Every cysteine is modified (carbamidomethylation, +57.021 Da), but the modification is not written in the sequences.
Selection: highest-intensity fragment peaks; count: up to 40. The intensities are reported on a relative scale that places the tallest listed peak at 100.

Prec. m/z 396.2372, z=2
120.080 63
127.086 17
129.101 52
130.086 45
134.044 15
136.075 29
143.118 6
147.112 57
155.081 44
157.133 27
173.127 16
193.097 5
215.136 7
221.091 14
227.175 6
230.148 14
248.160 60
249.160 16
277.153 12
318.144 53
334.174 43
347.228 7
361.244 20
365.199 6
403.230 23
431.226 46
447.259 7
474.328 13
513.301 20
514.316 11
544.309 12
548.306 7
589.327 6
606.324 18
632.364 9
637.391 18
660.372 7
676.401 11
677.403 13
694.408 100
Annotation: y1 = 147.11, y2 = 248.16, y3 = 361.24, y4 = 474.33, y5 = 637.39, y6 = 694.41, b2 = 155.08, b3 = 318.14, b4 = 431.23, b5 = 544.31, y1-H2O = 129.10, y1-NH3 = 130.09, y2-H2O = 230.15, y6-H2O = 676.40, a2 = 127.09, a4 = 403.23, GY-CO internal = 193.10, IT internal = 215.14, GY internal = 221.09, LI internal = 227.18, YL-CO internal = 249.16, YL internal = 277.15, GYL internal = 334.17, GYLI internal = 447.26, imm. Y = 136.08
Possible peptides:
1. PGYLITK | high
Modified residues: none
Calculated mass: 790.4589 Da
Precursor mass error: +1.2 ppm
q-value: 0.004
Protein match: Laminin subunit alpha lam-3 (lam-3, G5ECE3)
Organism: Caenorhabditis elegans

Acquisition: Sample origin: Caenorhabditis elegans. Recorded for this sample: material: embryos; treatment: heat stress (26 °C); extract: GFP-Trap immunoprecipitation. The enzyme used for digestion was trypsin. Spectra from Orbitrap Exploris 480, fragmentation method HCD.